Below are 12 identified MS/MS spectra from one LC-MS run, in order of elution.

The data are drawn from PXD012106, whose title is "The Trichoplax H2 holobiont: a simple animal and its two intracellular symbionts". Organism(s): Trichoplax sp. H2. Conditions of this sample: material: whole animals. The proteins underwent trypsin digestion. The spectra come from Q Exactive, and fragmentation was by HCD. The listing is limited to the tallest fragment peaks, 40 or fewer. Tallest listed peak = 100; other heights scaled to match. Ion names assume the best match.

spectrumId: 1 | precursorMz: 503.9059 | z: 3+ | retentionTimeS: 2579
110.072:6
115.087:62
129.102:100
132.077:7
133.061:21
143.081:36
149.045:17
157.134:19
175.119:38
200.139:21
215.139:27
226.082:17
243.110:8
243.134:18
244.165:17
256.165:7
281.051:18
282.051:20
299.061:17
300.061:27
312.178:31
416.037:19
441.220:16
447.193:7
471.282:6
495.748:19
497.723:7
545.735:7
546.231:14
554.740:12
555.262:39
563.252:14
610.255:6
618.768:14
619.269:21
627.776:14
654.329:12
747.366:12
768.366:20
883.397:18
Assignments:
y1: 175.119
y2: 312.178
y3: 441.220
y4: 555.262
y5: 654.329
y6: 768.366
y7: 883.397
y9(2+): 563.252
y10(2+): 627.776
b2: 143.081
b3: 256.165
y8-NH3(2+): 497.723
y9-NH3(2+): 554.740
y10-H2O(2+): 618.768
y10-NH3(2+): 619.269
a2: 115.087
int(LE-CO): 215.139
int(NQ): 243.110
int(LE): 243.134
H immonium: 110.072
Candidate sequences:
* AALENQDNVNEHR (99%)
Modified residues: none

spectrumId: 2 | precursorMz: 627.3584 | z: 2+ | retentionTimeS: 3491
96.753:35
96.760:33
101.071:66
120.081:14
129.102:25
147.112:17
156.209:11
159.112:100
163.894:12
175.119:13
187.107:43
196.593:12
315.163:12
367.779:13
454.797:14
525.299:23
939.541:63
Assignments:
y1: 147.112
y8: 939.541
b2: 187.107
b3: 315.163
y1-H2O: 129.102
y9-H2O(2+): 525.299
a2: 159.112
Q immonium: 101.071
Candidate sequences:
* SVQPEKPLVEK (90%)
Modified residues: none

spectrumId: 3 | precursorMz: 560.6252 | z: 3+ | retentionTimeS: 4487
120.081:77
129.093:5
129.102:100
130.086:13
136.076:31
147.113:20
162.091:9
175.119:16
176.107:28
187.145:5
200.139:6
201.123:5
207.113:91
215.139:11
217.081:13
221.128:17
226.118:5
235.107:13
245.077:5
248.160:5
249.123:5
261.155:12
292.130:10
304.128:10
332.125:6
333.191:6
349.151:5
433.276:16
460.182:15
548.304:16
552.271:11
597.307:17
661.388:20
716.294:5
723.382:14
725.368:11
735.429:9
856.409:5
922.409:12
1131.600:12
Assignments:
y1: 147.113
y2: 248.160
y7: 735.429
y11: 1131.600
y14(2+): 723.382
b2: 235.107
y1-H2O: 129.102
y1-NH3: 130.086
y4-NH3(2+): 215.139
b3-H2O: 332.125
a2: 207.113
F immonium: 120.081
Candidate sequences:
* SFDAKPNGQSTTVVTK (90%)
Modified residues: none

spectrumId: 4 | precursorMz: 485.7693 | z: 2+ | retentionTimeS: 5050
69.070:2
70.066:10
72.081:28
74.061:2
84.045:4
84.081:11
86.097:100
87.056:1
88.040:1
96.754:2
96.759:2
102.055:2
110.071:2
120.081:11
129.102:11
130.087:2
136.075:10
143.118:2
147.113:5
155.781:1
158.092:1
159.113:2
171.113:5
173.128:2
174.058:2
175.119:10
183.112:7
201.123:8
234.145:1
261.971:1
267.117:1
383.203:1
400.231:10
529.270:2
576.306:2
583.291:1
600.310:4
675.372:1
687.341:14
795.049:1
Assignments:
y1: 175.119
y3: 400.231
y4: 529.270
y5: 600.310
y6: 687.341
b2: 171.113
y1-NH3: 158.092
y3-NH3: 383.203
a2: 143.118
int(IS-CO): 173.128
int(IS-H2O): 183.112
int(IS): 201.123
P immonium: 70.066
E-H2O immonium: 84.045
L/I immonium: 86.097
E immonium: 102.055
Candidate sequences:
* LGISAEPQR (99%)
Modified residues: none

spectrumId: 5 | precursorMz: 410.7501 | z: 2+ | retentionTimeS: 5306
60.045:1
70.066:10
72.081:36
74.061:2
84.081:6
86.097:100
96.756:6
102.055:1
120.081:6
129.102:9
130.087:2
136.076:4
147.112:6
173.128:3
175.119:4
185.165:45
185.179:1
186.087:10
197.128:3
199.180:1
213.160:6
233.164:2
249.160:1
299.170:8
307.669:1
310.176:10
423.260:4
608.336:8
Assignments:
y1: 147.112
y2: 310.176
y3: 423.260
y5: 608.336
b2: 213.160
y1-H2O: 129.102
y1-NH3: 130.087
a2: 185.165
int(GQ): 186.087
int(GQI): 299.170
V immonium: 72.081
K-NH3 immonium: 84.081
L/I immonium: 86.097
Y immonium: 136.076
Candidate sequences:
* LVGQIYK (85%)
Modified residues: none

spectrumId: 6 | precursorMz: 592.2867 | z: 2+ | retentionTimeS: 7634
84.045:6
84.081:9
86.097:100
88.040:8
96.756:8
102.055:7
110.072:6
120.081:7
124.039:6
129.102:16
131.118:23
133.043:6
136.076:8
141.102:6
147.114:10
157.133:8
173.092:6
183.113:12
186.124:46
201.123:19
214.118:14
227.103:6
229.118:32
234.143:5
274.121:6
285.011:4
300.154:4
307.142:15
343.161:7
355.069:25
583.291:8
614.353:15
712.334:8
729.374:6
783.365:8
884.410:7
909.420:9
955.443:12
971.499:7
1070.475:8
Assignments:
y1: 147.114
y2: 307.142
y4: 583.291
y5: 712.334
y6: 783.365
y7: 884.410
y8: 955.443
y9: 1070.475
b2: 229.118
b3: 300.154
y1-H2O: 129.102
a2: 201.123
int(AT): 173.092
int(LC[Carbamidomethyl]): 274.121
E-H2O immonium: 84.045
K-NH3 immonium: 84.081
L/I immonium: 86.097
D immonium: 88.040
E immonium: 102.055
C(cam) immonium: 133.043
Y immonium: 136.076
Candidate sequences:
* IDATAEYLC[Carbamidomethyl]K (99%)
Modified residues: carbamidomethylation on C9

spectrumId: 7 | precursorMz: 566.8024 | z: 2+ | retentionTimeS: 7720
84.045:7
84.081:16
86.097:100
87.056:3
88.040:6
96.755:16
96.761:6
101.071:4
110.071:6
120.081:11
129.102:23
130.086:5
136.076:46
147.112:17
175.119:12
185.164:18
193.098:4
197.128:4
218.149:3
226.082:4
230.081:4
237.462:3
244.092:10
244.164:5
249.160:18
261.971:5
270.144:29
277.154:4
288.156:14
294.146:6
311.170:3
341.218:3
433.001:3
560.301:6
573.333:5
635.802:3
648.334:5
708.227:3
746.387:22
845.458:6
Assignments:
y1: 147.112
y2: 244.164
y5: 560.301
y6: 746.387
y7: 845.458
b3: 288.156
y1-H2O: 129.102
y1-NH3: 130.086
b3-H2O: 270.144
K-NH3 immonium: 84.081
L/I immonium: 86.097
N immonium: 87.056
Candidate sequences:
* SSLVWTTNPK (99%)
Modified residues: none

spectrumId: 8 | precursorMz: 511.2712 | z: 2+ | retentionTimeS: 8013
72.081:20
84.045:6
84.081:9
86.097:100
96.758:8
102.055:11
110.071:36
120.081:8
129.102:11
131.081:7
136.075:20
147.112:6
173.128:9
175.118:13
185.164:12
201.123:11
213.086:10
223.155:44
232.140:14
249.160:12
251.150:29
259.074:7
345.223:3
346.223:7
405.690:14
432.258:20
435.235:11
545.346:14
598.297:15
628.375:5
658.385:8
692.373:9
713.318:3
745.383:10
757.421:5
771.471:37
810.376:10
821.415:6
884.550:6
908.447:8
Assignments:
y1: 175.118
y2: 232.140
y3: 345.223
y4: 432.258
y6: 692.373
y7: 821.415
y8: 908.447
b2: 201.123
y6-CH4SO: 628.375
y7-CH4SO: 757.421
a2: 173.128
E-H2O immonium: 84.045
L/I immonium: 86.097
E immonium: 102.055
Candidate sequences:
* LSEM[Oxidation]LSLGR (99%)
Modified residues: oxidation on M4

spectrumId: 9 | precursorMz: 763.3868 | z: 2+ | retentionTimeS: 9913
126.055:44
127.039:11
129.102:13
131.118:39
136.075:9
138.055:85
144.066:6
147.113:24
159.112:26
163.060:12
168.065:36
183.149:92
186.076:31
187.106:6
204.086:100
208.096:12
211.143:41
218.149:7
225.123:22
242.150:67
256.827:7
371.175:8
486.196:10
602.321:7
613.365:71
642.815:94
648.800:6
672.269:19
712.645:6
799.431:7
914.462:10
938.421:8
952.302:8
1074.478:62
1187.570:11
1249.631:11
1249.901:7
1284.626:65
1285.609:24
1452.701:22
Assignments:
y1: 147.113
y2: 218.149
y6: 613.365
y8: 799.431
y9: 914.462
y10: 1074.478
y11: 1187.570
y12: 1284.626
y12(2+): 642.815
b2: 242.150
y1-H2O: 129.102
b2-NH3: 225.123
int(PIC[Carbamidomethyl]): 371.175
int(PIC[Carbamidomethyl]DAD): 672.269
Candidate sequences:
* LQPIC[Carbamidomethyl]DADPNALAK (99%)
Modified residues: carbamidomethylation on C5

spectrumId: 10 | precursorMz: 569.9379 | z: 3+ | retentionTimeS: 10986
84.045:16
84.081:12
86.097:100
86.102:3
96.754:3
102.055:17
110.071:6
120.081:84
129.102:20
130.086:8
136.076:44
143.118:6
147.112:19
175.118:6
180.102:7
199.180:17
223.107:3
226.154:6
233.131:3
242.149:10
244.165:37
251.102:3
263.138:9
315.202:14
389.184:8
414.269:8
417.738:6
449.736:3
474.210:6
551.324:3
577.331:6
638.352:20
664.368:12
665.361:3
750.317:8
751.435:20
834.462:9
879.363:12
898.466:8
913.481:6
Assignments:
y1: 147.112
y2: 244.165
y3: 315.202
y4: 414.269
y5: 577.331
y6: 664.368
y1-H2O: 129.102
y1-NH3: 130.086
y2-H2O: 226.154
b5-H2O: 474.210
b7-H2O: 750.317
b8-H2O: 879.363
a1: 102.055
int(SY-CO): 223.107
int(SY): 251.102
int(YV): 263.138
E-H2O immonium: 84.045
K-NH3 immonium: 84.081
H immonium: 110.071
F immonium: 120.081
Y immonium: 136.076
Candidate sequences:
* EGAPHFEEFSYVAPK (90%)
Modified residues: none
Apparently also in the isolation window: AGIM[Oxidation]LSGTFVK (2+), giving b3 242.149, b4 389.184, y6 638.352, y7 751.435, y8 898.466

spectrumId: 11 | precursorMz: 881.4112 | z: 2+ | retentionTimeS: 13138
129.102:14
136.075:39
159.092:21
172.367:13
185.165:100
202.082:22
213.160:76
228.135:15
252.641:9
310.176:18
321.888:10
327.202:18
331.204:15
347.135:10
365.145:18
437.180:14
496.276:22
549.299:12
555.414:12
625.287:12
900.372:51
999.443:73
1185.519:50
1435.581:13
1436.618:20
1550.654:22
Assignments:
y2: 310.176
y4: 496.276
y7: 900.372
y8: 999.443
y9: 1185.519
b2: 213.160
b3: 327.202
y1-H2O: 129.102
a2: 185.165
int(NS): 202.082
int(LN): 228.135
int(NSY-H2O): 347.135
int(NSY): 365.145
int(SYW): 437.180
Y immonium: 136.075
W immonium: 159.092
Candidate sequences:
* VLNSYWVC[Carbamidomethyl]EDSVYK (99%)
Modified residues: carbamidomethylation on C8

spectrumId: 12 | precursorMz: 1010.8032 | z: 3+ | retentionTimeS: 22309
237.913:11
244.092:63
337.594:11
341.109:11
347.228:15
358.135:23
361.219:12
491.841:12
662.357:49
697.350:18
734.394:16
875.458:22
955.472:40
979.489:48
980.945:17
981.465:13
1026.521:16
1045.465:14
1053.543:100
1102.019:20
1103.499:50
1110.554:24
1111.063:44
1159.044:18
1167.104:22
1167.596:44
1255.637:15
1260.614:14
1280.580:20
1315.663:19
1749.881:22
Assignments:
y3: 347.228
y10: 1103.499
y12: 1315.663
y17(2+): 980.945
y18(2+): 1045.465
y19(2+): 1102.019
y22(2+): 1280.580
b2: 244.092
b3: 358.135
b3-NH3: 341.109
Candidate sequences:
* NENLDELLEEC[Carbamidomethyl]DQLLVSDHQSSDSIK (90%)
Modified residues: carbamidomethylation on C11